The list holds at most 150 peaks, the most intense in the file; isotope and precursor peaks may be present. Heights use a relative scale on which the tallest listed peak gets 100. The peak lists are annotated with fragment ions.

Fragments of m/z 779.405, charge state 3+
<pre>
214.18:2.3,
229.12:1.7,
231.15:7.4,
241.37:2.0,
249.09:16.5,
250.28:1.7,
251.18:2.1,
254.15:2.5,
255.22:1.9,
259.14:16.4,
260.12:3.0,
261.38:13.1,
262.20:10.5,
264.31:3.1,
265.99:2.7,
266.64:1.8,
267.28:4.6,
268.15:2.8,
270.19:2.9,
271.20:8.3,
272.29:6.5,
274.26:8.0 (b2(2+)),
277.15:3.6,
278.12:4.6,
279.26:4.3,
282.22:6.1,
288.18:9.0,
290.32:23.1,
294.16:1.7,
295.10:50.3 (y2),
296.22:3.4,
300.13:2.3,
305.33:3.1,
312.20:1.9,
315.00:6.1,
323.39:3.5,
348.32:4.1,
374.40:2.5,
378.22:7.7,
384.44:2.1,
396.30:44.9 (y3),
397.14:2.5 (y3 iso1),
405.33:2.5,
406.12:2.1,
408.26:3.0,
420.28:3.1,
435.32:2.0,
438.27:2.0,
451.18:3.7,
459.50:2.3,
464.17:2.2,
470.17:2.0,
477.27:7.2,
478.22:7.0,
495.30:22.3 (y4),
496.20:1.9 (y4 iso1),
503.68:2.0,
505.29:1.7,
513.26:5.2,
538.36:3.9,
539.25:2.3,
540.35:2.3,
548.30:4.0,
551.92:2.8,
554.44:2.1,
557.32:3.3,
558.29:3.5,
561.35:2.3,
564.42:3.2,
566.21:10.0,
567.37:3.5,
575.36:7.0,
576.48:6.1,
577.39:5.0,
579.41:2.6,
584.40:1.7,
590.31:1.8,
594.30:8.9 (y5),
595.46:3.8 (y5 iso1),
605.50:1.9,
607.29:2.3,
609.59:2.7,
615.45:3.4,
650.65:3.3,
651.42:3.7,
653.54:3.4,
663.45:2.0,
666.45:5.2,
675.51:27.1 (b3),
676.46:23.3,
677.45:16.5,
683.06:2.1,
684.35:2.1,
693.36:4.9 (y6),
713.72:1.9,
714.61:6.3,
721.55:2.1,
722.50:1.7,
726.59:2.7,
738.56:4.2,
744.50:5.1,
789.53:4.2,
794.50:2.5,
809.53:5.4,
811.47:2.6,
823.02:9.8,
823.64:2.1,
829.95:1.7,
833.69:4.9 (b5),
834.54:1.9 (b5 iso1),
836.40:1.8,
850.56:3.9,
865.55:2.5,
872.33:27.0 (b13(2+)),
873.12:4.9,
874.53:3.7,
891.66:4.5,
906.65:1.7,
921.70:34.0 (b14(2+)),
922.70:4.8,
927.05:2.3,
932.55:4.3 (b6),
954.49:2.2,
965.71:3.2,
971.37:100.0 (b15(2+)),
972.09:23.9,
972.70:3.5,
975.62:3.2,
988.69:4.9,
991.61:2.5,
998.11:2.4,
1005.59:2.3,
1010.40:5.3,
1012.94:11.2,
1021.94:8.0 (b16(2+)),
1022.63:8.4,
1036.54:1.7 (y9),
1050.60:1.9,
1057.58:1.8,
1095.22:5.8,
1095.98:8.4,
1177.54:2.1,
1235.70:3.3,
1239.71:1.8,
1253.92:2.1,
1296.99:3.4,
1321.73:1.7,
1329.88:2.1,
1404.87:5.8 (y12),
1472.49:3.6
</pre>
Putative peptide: (itraq8)-ELQSAVPRDVEDVVVTM(ox)E [confident]
Elemental formula: C92[13C]7H166N25[15N]O36S
Monoisotopic mass: 2335.1884 Da
Explained intensity: 38%
Source protein: Bystin (Bysl, Q80WL2)
Protein positions: 419-436
Observed mass: 2335.193 Da
Order not fixed by the main ion series: E1-L2, S4-A5, P7-D9, V10-D12, M17-E18

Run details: In terms of species, the sample is from Rattus rattus. Conditions of this sample: material: INS-1E insulinoma cells; strain: INS-1E. The protein sample was treated with trypsin for digestion. Spectra were recorded on LTQ Orbitrap Velos using CID fragmentation. Fragment masses are of low resolution, good to about 0.5 m/z.